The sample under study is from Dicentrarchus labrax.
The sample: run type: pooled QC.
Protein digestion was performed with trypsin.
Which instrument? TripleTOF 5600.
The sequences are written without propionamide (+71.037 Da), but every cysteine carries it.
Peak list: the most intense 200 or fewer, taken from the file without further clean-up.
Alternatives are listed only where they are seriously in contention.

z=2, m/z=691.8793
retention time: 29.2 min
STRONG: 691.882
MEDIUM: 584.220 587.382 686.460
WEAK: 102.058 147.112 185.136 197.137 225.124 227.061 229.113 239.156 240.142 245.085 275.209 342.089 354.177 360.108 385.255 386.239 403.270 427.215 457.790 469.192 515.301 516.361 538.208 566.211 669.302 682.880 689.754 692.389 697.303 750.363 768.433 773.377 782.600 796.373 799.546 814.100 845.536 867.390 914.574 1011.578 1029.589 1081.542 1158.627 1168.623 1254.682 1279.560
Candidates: {"(pyro)-QLEDDLVALQKK": "confident"}
PTMs: cyclisation to pyroglutamate on the N-terminus; Monoisotopic mass: 1381.7453 Da; Mass error: -0.9 ppm; Observed mass: 1381.744 Da; Residues whose order the peaks leave open: Q1-L2
Peak annotations: 691.882 = precursor 2+ | 584.220 = b5 | 587.382 = y5 | 686.460 = y6 | 1029.589 = y9 | 697.303 = b6 | 516.361 = y4 | 799.546 = y7 | 692.389 = precursor 2+ isotope | 914.574 = y8 | 225.124 = b2 | 796.373 = b7 | 469.192 = b4 | 566.211 = b5-H2O | 275.209 = y2 | 403.270 = y3 | 386.239 = y3-NH3 | 457.790 = y8 2+ | 147.112 = y1 | 385.255 = y3-H2O | 515.301 = y9 2+ | 682.880 = precursor-H2O 2+ | 1254.682 = y11-NH3 | 1158.627 = y10 | 1011.578 = y9-H2O